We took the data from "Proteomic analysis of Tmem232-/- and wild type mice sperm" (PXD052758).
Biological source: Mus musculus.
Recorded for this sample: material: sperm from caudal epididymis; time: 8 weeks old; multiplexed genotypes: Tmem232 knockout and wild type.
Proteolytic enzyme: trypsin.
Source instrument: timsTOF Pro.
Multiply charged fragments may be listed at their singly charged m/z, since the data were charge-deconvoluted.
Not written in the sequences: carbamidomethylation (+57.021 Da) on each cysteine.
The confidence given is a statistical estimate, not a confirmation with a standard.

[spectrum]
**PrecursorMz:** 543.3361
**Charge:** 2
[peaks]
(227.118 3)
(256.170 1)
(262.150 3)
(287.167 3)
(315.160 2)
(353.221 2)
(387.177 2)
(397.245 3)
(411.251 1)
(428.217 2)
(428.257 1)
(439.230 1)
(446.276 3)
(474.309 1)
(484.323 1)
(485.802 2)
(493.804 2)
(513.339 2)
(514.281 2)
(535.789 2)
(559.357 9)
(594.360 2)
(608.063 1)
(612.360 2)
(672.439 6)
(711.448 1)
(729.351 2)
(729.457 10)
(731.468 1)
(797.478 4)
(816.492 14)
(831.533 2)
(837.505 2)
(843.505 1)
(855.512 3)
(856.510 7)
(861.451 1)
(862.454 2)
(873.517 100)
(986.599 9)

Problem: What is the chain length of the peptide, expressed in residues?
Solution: 11 residues long.

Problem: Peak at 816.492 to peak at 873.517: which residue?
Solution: Spacing 57.025 -> glycine (G), residue mass 57.021.

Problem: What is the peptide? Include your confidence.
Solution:
- VLGSGLLLASR: 0.99

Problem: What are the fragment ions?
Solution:
* 262.150 = y2
* 428.257 = y4-18
* 446.276 = y4
* 493.804 = y10(2+)
* 559.357 = y5
* 672.439 = y6
* 711.448 = y7-18
* 729.457 = y7
* 816.492 = y8
* 855.512 = y9-18
* 873.517 = y9
* 986.599 = y10

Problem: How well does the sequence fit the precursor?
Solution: The error is -2.6 ppm relative to the theoretical m/z of 543.3375.

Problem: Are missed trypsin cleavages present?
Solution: No site was missed.

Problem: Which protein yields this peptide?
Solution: Sphingomyelin phosphodiesterase 5 (Smpd5, D6MZJ6), residues 247 to 257.